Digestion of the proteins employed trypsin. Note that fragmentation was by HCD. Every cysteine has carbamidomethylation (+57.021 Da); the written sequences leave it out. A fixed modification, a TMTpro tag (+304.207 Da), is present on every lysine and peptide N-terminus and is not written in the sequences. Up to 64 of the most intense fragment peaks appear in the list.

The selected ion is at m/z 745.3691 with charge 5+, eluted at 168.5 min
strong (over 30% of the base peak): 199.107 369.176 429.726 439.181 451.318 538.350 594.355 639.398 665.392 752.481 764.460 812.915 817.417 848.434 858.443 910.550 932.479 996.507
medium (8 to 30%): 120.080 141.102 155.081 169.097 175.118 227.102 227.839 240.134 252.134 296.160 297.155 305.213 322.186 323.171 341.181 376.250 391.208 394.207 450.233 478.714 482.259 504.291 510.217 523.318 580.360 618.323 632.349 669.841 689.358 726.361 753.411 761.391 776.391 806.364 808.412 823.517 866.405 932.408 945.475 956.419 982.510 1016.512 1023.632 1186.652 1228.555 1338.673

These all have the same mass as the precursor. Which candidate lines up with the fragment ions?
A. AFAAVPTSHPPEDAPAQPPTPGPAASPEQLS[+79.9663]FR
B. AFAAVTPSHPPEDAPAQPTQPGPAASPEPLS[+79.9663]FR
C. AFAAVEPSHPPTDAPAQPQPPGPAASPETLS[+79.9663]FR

Which one? A, AFAAVPTSHPPEDAPAQPPTPGPAASPEQLS[+79.9663]FR. Match counts for b and y ions: 15 for A, 13 for B and 12 for C.

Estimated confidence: confident
What each peak is: 120.080 imm. F; 141.102 AP-CO internal; 155.081 PG internal; 169.097 AP internal; 175.118 y_1; 199.107 PT internal; 227.102 PE internal; 240.134 APA internal; 252.134 PGP internal; 296.160 PPT internal; 297.155 PAQ internal; 305.213 cleaved tag; 322.186 y_2; 323.171 QPP internal; 376.250 b_1; 391.208 y_3-H3PO4; 394.207 PAQP internal; 429.726 y_7-H3PO4++; 439.181 PPED internal; 450.233 PPTPG internal; 478.714 y_7++; 504.291 y_4-H3PO4; 510.217 PPEDA internal; 523.318 b_2; 594.355 b_3; 632.349 y_5-H3PO4; 665.392 b_4; 669.841 y_13-H3PO4++; 761.391 y_6-H3PO4; 764.460 b_5; 812.915 b_13++; 817.417 y_16-H3PO4++; 848.434 b_14++; 858.443 y_7-H3PO4; 866.405 y_16++; 932.479 b_16++; 945.475 y_8-H3PO4; 956.419 y_7; 996.507 b_17++; 1016.512 y_9-H3PO4; 1186.652 b_9; 1338.673 y_13-H3PO4